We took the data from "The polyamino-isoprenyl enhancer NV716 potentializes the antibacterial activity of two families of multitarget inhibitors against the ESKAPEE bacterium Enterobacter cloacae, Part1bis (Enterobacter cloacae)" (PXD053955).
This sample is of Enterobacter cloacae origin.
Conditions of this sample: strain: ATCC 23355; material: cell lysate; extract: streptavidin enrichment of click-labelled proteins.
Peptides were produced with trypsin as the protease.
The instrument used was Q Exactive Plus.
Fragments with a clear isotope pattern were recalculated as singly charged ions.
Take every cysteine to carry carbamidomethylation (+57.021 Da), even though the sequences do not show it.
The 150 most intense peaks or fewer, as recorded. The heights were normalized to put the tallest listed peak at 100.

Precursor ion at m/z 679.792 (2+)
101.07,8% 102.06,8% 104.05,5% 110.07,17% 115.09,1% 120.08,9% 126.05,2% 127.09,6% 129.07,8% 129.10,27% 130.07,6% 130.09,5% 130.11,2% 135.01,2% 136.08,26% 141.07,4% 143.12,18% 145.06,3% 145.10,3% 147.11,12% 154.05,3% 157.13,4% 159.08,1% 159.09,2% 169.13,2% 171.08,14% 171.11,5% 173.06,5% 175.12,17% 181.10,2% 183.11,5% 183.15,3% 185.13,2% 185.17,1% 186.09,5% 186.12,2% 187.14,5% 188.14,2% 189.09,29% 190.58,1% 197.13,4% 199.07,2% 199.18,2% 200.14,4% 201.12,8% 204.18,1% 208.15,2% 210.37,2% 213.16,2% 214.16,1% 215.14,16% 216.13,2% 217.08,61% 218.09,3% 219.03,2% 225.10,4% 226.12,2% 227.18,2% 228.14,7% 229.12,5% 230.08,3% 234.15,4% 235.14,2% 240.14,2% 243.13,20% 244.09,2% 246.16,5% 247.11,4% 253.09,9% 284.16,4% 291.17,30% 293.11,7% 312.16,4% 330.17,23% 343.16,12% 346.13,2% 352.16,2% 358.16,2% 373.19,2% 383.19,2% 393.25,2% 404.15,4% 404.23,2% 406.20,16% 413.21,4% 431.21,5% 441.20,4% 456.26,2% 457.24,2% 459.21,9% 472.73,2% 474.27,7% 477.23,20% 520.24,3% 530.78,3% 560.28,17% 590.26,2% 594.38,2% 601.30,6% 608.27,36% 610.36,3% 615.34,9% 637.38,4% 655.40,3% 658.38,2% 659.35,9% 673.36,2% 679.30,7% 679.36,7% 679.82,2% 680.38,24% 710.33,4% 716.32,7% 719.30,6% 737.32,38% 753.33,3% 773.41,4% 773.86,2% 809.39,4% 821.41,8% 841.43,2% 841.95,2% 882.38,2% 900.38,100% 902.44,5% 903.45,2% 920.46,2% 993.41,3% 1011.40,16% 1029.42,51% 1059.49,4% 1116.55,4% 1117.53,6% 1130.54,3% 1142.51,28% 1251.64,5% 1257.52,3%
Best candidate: TDLEYEMADGSK - high, 99%
Modified residues: none; Intensity explained: 59%; Bonds covered: 11 of 11; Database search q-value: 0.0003; Order not fixed by the main ion series: none
Fragment ions:
102.06,imm(E)
104.05,imm(M)
129.10,y1-H2O
130.09,y1-NH3
130.11,y1-H2O M+1
136.08,imm(Y)
145.06,internal-GS
147.11,y1
173.06,internal-DG
189.09,a2
199.07,b2-H2O
201.12,internal-DL-CO
215.14,internal-LE-CO
216.13,y2-H2O
217.08,b2
218.09,b2 M+1
229.12,internal-DL
234.15,y2
243.13,internal-LE
244.09,internal-ADG
291.17,y3
293.11,internal-EY
312.16,b3-H2O
330.17,b3
358.16,internal-DLE
406.20,y4
431.21,a4
441.20,b4-H2O
459.21,b4
477.23,y5
590.26,y6-H2O
608.27,y6
719.30,y7-H2O
737.32,y7
882.38,y8-H2O
900.38,y8
1011.40,y9-H2O
1029.42,y9
1142.51,y10
1257.52,y11